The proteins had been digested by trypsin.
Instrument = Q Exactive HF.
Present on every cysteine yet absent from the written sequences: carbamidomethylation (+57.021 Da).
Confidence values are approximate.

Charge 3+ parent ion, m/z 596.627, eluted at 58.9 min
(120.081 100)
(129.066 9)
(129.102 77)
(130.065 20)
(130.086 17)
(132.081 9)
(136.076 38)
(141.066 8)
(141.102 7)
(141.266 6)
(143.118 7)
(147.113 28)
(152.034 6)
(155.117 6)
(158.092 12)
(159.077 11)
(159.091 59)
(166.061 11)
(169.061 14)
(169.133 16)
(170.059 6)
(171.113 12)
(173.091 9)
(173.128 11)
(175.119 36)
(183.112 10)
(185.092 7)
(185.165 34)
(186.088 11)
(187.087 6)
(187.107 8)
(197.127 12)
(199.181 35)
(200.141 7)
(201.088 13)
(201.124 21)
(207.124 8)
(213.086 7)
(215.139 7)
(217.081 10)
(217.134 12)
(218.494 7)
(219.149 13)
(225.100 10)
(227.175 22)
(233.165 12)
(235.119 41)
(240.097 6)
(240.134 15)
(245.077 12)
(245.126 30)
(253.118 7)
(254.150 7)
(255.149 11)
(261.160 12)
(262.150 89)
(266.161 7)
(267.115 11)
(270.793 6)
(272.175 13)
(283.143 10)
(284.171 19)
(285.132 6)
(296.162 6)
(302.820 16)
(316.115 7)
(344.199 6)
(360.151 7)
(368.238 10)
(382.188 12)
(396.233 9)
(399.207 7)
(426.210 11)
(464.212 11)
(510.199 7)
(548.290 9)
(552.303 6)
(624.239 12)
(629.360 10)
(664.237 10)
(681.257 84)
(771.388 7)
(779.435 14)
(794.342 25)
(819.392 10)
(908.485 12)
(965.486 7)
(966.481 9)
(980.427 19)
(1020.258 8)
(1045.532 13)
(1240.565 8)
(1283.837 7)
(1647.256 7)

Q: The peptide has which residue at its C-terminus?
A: Arginine (R).

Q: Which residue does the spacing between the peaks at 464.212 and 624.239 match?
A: Observed difference: 160.027. Matching residue: cysteine (C) with carbamidomethylation. Residue mass: 160.031.

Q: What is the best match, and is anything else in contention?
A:
1. GQKPHFLWIGCSDSR [0.99]

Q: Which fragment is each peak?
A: {"imm. F": 120.081, "a2": 158.092, "imm. W": 159.091, "b2-NH3": 169.061, "y1": 175.119, "b2": 186.088, "y2-NH3": 245.126, "y2": 262.150, "y3-NH3": 360.151, "internal PHF": 382.188, "y4": 464.212, "b5": 548.290, "y5": 624.239, "y6-NH3": 664.237, "y6": 681.257, "y7": 794.342, "y8": 980.427, "y10": 1240.565}